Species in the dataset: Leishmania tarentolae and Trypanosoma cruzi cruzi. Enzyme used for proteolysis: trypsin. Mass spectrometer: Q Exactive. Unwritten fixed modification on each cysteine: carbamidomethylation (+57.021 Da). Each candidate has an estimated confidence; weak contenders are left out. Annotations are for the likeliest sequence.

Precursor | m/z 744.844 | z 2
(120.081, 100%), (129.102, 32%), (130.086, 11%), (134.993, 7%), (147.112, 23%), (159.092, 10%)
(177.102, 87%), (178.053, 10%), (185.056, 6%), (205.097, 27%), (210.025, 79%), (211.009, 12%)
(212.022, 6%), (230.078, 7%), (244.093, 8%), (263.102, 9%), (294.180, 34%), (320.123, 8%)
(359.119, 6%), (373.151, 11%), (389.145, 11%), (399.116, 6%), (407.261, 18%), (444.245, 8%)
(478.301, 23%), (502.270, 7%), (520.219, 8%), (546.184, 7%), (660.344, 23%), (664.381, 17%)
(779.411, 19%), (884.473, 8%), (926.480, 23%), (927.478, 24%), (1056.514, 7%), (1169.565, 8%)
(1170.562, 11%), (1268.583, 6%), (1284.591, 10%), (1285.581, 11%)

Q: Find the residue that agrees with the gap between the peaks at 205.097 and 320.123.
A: The residue mass of aspartate (D) is 115.027, which matches the gap of 115.026.

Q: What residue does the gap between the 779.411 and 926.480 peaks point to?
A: They sit 147.069 apart, and that matches phenylalanine (F) (residue mass 147.068).

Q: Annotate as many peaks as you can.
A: y1 147.112; y2 294.180; y3 407.261; y4 478.301; y5 664.381; y6 779.411; y7 926.480; y9 1169.565; y10 1284.591; b2 205.097; b3 320.123; y1-H2O 129.102; y1-NH3 130.086; b5-NH3 546.184; a2 177.102; internal DN 230.078; internal NE 244.093; internal FD 263.102; internal DNE 359.119; internal DWA 373.151; internal FDWA 520.219; immonium F 120.081; immonium W 159.092; y7 13C 927.478; y9 13C 1170.562

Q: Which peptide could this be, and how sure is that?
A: GFDNEFDWALFK (firm, 99%)

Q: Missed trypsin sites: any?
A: No missed cleavages.

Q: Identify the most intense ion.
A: The peak at m/z 120.081 comes from immonium F, that is, the immonium ion of phenylalanine.